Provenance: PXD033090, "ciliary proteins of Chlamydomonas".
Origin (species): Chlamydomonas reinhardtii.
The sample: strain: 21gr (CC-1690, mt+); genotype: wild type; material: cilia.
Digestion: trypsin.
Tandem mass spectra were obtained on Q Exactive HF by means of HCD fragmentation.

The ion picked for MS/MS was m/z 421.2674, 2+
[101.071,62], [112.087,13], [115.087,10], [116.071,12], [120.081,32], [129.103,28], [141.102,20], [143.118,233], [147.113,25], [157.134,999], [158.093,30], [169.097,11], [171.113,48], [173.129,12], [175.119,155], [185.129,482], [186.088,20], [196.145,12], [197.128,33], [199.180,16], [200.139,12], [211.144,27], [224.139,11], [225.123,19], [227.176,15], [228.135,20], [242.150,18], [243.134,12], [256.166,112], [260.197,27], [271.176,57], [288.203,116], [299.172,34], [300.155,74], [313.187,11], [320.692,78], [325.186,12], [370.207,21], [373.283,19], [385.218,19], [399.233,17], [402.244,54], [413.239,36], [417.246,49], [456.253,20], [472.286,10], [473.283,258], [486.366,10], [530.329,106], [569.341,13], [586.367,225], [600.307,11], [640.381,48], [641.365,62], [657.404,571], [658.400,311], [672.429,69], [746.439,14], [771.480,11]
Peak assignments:
- y1+ +R, 175.119
- y2+ +L, 288.203
- y3+ +N, 402.244
- y4+ +A, 473.283
- y5+ +L, 586.367
- y6+ +A, 657.404
- b2+ +AL, 185.129
- b3+ +A, 256.166
- y1-NH3+, 158.093
- y2-NH3+, 271.176
- y3-NH3+, 385.218
- y4-NH3+, 456.253
- y5-NH3+, 569.341
- y6-NH3+, 640.381
- y6-NH3++, 320.692
- a2+, 157.134
- AN internal, 186.088
- NL-CO internal, 200.139
- NL internal, 228.135
- LAN internal, 299.172
- ALAN internal, 370.207
- imm(R-NH3), 112.087
Proposed peptide: ALALANLR
Match confidence: 99%
Runners-up: n/a
Modifications: none
Chemical formula: C37H68N12O10
Monoisotopic mass: 840.5181 Da
Mass error: +2.5 ppm
Share of listed intensity explained: 69%
Organism: Chlamydomonas reinhardtii
Neutral mass: 840.520 Da